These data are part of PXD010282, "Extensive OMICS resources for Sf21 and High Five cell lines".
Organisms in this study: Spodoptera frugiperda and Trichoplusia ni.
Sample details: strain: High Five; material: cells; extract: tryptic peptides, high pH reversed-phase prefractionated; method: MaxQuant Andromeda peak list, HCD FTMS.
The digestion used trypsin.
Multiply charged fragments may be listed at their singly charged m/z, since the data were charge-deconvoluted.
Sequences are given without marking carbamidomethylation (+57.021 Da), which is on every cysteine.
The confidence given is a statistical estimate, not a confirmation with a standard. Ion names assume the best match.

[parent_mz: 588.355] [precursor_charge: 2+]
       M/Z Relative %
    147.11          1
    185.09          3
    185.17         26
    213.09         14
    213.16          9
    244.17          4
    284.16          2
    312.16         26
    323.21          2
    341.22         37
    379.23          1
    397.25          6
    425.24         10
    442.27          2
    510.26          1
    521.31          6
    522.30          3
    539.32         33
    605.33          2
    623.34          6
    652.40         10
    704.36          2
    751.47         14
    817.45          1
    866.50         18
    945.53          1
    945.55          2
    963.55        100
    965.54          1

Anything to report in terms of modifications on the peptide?
No, there is none to report.

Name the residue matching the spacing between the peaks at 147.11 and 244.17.
The residue mass of proline (P) is 97.05, which matches the gap of 97.06.

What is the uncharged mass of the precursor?
The neutral mass is 1174.695 Da, from (m/z − 1.00728) × 2.

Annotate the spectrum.
147.11 [y1 +K], 244.17 [y2 +P], 341.22 [y3 +P], 442.27 [y4 +T], 539.32 [y5 +P], 652.40 [y6 +I], 751.47 [y7 +V], 866.50 [y8 +D], 963.55 [y9 +P], 213.16 [b2 +IV], 425.24 [b4 +PD], 323.21 [y3-H2O], 521.31 [y5-H2O], 522.30 [y5-NH3], 945.53 [y9-H2O], 185.17 [a2], 397.25 [a4], 185.09 [int. PD-CO], 213.09 [int. PD], 312.16 [int. VPD], 623.34 [int. PDVIPT]

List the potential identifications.
IVPDVIPTPPK
ID confidence: high, 99%
Runners-up: none close

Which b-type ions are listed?
b2 and b4.